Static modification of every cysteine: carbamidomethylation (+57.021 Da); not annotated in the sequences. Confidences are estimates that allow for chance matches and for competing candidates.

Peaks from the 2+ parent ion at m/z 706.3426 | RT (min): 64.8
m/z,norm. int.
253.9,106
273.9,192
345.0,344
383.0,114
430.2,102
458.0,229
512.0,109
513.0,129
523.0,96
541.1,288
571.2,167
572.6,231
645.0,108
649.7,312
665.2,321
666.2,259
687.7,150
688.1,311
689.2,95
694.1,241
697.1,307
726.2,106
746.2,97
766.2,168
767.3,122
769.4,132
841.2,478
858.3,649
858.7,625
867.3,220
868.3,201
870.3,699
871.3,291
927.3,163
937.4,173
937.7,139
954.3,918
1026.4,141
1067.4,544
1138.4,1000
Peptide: ICAILDDVYSDK
Assignment confidence: 99%
Chemical formula: C61H98N14O22S
Mass error: +0.4 ppm
Source protein: dTDP-glucose 4,6-dehydratase (rfbB, A0A7Y2W4U7)
Protein positions: 264-275
Observed mass: 1410.671 Da
Residues whose order the peaks leave open: D7-V8, Y9-K12
Ion assignments: b(2) at 273.9; b(3) at 345.0; a(4) at 430.2; b(4) at 458.0; y(4) at 512.0; b(5) at 571.2; y(11)++ at 649.7; prec-H2O++ at 697.1; y(6) at 726.2; y(7) at 841.2; y(8) at 954.3; y(9) at 1067.4; y(10) at 1138.4

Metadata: The biological source of the sample is Rhizobium cf. leguminosarum. Conditions of this sample: material: whole cell lysate; treatment: sulfoquinovose. Digestion was done with trypsin. Acquisition: CID on LTQ Orbitrap Elite. Fragments were measured at unit resolution, so match them within 0.5 m/z.